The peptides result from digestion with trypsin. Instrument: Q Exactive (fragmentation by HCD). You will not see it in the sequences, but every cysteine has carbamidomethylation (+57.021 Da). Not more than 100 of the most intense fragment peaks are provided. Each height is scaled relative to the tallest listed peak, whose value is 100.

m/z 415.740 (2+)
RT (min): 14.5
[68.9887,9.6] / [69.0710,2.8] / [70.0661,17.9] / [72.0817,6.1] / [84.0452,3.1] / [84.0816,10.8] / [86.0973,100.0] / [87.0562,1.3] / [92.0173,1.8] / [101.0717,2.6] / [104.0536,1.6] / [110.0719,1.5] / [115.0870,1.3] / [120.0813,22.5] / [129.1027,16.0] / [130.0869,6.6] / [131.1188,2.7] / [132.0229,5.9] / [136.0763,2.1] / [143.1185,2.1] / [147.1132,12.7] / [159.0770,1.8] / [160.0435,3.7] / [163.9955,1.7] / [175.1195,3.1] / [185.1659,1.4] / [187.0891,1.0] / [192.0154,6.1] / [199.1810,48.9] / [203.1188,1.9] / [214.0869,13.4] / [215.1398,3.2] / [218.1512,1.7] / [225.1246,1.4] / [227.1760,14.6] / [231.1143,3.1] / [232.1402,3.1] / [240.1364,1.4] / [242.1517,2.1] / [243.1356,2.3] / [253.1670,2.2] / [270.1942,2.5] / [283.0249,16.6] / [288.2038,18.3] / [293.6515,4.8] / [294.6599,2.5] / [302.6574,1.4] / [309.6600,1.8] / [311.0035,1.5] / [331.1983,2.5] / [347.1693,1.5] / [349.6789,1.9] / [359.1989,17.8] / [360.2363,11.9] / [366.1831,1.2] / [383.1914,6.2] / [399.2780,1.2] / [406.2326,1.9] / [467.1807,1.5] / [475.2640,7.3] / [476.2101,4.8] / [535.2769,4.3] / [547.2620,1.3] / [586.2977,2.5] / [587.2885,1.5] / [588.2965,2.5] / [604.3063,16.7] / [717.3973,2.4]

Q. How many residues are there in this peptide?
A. A total of 7 residues.

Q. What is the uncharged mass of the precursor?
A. The m/z less the proton mass (1.00728), all multiplied by 2, is 829.465 Da.

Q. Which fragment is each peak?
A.
y1	147.11
y3	360.24
y4	475.26
y5	604.31
y5++	302.66
y6	717.40
y6++	359.20
b2	227.18
y1-H2O	129.10
y1-NH3	130.09
y5-H2O	586.30
y5-H2O++	293.65
a2	199.18
internal-LE-CO	215.14
internal-LE-H2O	225.12
internal-LE	243.14
immonium E-H2O	84.05
immonium K-NH3	84.08
immonium L/I	86.10

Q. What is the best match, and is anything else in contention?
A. ILEN[Deamidated]GRK - 98%

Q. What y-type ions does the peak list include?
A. y1, y3, y4, y5 and y6.